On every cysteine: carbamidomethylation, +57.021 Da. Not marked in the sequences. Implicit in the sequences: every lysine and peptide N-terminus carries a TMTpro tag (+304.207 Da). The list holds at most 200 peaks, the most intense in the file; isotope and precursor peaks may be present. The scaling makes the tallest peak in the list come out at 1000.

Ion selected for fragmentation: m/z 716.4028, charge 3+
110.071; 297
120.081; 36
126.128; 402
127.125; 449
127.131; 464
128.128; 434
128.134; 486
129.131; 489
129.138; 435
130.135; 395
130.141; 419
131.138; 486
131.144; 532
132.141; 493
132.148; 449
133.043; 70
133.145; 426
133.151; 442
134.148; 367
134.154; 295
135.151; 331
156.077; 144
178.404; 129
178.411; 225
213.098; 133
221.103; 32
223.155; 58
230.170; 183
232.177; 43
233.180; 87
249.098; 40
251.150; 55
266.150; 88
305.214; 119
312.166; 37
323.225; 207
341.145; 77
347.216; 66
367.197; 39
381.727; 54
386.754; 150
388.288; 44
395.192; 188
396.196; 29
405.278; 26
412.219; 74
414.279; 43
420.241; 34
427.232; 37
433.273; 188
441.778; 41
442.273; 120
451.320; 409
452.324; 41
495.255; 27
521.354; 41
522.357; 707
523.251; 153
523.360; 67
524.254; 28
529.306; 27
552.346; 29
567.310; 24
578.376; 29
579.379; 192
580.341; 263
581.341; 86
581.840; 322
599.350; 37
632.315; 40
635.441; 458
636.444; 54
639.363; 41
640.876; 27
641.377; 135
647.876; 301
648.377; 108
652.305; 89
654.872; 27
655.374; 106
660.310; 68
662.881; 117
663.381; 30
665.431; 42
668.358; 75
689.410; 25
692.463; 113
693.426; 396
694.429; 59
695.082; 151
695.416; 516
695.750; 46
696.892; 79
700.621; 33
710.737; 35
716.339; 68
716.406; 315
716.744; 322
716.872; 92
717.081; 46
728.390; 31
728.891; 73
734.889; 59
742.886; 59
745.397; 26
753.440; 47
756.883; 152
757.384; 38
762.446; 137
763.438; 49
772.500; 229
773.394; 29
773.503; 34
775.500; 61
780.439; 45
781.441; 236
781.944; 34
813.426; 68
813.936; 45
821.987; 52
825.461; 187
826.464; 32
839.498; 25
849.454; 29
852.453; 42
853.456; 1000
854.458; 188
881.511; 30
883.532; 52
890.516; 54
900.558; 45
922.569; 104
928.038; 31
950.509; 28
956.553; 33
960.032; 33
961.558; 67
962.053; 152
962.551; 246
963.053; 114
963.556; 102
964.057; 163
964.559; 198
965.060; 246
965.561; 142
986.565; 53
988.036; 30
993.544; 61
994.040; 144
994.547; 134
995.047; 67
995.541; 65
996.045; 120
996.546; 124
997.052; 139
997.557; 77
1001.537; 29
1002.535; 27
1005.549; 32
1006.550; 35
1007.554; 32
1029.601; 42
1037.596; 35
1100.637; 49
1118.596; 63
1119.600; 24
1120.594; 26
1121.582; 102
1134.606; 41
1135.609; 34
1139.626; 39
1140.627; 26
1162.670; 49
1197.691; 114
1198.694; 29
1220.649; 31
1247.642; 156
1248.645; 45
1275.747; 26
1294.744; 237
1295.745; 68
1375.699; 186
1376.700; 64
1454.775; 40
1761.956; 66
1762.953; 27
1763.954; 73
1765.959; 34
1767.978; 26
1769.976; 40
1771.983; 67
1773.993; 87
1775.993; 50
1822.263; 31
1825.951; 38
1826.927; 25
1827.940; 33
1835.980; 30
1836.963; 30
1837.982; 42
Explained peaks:
451.320	y(1)
522.357	y(2)
635.441	y(3)
772.500	y(4)
386.754	y(4)++
900.558	y(5)
1029.601	y(6)
1100.637	y(7)
1197.691	y(8)
599.350	y(8)++
1294.744	y(9)
647.876	y(9)++
1454.775	y(10)
433.273	b(1)
580.341	b(2)
693.426	b(3)
853.456	b(4)
950.509	b(5)
1118.596	b(7)
1247.642	b(8)
1375.699	b(9)
756.883	b(10)++
813.426	b(11)++
883.532	y(5)-NH3
442.273	y(5)-NH3++
639.363	y(9)-NH3++
849.454	y(12)-NH3++
405.278	a(1)
552.346	a(2)
665.431	a(3)
825.461	a(4)
716.406	precursor+++
223.155	HL-CO internal
251.150	HL internal
266.150	PPA internal
395.192	PPAE internal
523.251	PPAEQ internal
660.310	PPAEQH internal
110.071	H immonium
120.081	F immonium
133.043	C(cam) immonium
305.214	whole tag
126.128	reporter
127.125	reporter
127.131	reporter
128.128	reporter
128.134	reporter
129.131	reporter
129.138	reporter
130.135	reporter
130.141	reporter
131.138	reporter
131.144	reporter
132.141	reporter
132.148	reporter
133.145	reporter
133.151	reporter
134.148	reporter
134.154	reporter
135.151	reporter
396.196	PPAE internal 13C
452.324	y(1) 13C
523.360	y(2) 13C
524.254	PPAEQ internal 13C
581.341	b(2) 13C
636.444	y(3) 13C
648.377	y(9)++ 13C
694.429	b(3) 13C
716.744	precursor+++ 13C
717.081	precursor+++ 13C2
757.384	b(10)++ 13C
773.503	y(4) 13C
826.464	a(4) 13C
854.458	b(4) 13C
1119.600	b(7) 13C
1120.594	b(7) 13C2
1198.694	y(8) 13C
1248.645	b(8) 13C
1295.745	y(9) 13C
1376.700	b(9) 13C
First choice: QFLCPPAEQHLAK
ID confidence: near certain
Mods: only the fixed ones | Molecular formula: C85[13C]14H157N21[15N]4O25S | Share of listed intensity explained: 64% | Bond coverage: 12 of 12 | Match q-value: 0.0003 | Protein match: Codanin-1 (CDAN1, Q8IWY9) | Position in protein: 1068-1080 | Organism: Homo sapiens | Order taken from the database: none
Probably mixed in: DFTLPQDVGH (2+), giving y(1) 156.077, y(2) 213.098, y(3) 312.166, b(2) 567.310, y(6) 652.305, b(3) 668.358, b(4) 781.441, b(6) 1006.550, b(7) 1121.582, b(8) 1220.649

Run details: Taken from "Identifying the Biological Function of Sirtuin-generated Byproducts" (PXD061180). The sample analysed here came from Homo sapiens. Protease used: trypsin. Instrument: Orbitrap Fusion Lumos (fragmentation by HCD).